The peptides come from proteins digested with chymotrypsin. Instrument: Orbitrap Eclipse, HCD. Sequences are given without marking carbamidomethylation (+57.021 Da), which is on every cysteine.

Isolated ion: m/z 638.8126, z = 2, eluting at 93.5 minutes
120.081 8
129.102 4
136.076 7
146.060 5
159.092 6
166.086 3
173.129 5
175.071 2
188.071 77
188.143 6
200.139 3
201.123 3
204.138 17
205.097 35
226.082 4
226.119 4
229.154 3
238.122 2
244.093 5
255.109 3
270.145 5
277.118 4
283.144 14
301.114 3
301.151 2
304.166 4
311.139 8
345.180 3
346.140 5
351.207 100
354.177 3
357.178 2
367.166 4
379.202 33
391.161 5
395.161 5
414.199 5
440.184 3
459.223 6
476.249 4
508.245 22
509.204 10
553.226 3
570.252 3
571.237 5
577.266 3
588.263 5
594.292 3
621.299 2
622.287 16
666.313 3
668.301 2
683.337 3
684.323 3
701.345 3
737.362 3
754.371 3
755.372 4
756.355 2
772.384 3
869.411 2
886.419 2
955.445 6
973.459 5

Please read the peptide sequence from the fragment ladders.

From precursor m/z 638.8126 and charge 2+, the neutral mass comes to 1275.611 Da.

From a start of one proton (1.007), the b ions read from the N-terminal end:
b2 175.071: +174.064 = a mass that would fit S + S
b4 345.180: +170.109 = perhaps A + V, or G + L/I (order unknown)
b5 459.223: +114.043 = N
b6 588.263: +129.040 = E
b7 701.345: +113.082 = L/I
b8 772.384: +71.039 = A
b9 886.419: +114.035 = N
b10 973.459: +87.040 = S
Gap between the last b ion and the whole peptide (MH+, less water): 285.15 = perhaps E + R, or V + W (order unknown)

These steps get as far as <gap 174.064><gap 170.109>NELANS<gap 285.15>, leaving the gaps open. Each L may be isoleucine.

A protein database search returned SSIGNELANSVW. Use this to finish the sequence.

SS weighs 174.064, for the gap of 174.064.
IG weighs 170.106, for the gap of 170.109.
VW weighs 285.148, for the gap of 285.15.
The peptide's calculated mass is 1275.610 Da.

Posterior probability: 0.99
Fragment ions:
159.092,imm. W
175.071,b2
205.097,y1
270.145,b3-H2O
301.114,internal GNE
301.151,internal NSV
304.166,y2
345.180,b4
357.178,internal NEL
414.199,internal IGNE
459.223,b5
570.252,b6-H2O
571.237,b6-NH3
588.263,b6
683.337,b7-H2O
684.323,b7-NH3
701.345,b7
754.371,b8-H2O
772.384,b8
886.419,b9
955.445,b10-H2O
973.459,b10